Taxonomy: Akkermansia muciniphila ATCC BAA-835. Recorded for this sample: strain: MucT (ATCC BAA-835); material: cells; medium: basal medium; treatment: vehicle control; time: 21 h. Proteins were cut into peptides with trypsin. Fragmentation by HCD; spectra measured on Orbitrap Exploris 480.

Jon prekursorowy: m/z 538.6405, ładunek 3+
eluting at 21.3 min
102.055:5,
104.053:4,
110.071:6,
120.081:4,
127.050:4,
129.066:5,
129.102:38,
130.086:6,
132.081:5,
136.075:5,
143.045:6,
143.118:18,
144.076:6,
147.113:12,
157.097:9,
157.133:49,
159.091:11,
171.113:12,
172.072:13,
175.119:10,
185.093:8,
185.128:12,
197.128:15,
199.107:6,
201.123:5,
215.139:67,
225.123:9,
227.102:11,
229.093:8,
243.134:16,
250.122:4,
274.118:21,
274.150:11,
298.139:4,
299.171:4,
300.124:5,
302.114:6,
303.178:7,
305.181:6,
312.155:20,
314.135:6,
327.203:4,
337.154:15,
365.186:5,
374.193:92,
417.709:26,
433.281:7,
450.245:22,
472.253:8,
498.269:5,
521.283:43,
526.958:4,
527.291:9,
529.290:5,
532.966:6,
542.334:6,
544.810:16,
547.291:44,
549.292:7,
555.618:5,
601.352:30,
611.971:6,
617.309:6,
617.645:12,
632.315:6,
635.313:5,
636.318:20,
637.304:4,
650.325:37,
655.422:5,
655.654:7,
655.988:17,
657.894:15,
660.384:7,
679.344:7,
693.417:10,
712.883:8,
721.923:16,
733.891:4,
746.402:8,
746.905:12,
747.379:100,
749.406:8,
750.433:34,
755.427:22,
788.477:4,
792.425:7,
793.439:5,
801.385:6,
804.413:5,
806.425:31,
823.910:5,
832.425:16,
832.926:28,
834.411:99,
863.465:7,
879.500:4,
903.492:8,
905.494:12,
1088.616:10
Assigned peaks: 147.113 y1 +K, 250.122 y2 +C, 337.154 y3 +S, 547.291 y5 +PI, 274.150 y5^2, 788.477 y7 +KL, 903.492 y8 +D, 1088.616 y10 +GK, 544.810 y10^2, 601.352 y11^2 +L, 657.894 y12^2 +I, 693.417 y13^2 +A, 721.923 y14^2 +G, 750.433 y15^2 +G, 172.072 b2 +NG, 229.093 b3 +G, 129.102 y1-H2O, 130.086 y1-NH3, 144.076 a2, 532.966 precursor-NH3^3, 299.171 GGAI internal
Putative IDs:
* NGGAILGKDKLPISCK (high)
PTMs: none
Theoretical neutral mass: 1612.8971 Da
Cleavages seen: 12 of 15
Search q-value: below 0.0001
Protein match: Band 7 protein (Amuc_1175, B2URB5)
Residues: 91-106
Species: Akkermansia muciniphila
Measured neutral mass: 1612.900 Da
Probably mixed in: EISPEAFQR, 2+, precursor 538.77. Ions: 175.119 y1, 243.134 b2, 303.178 y2, 450.245 y3, 521.283 y4, 650.325 y5, 747.379 y6, 834.411 y7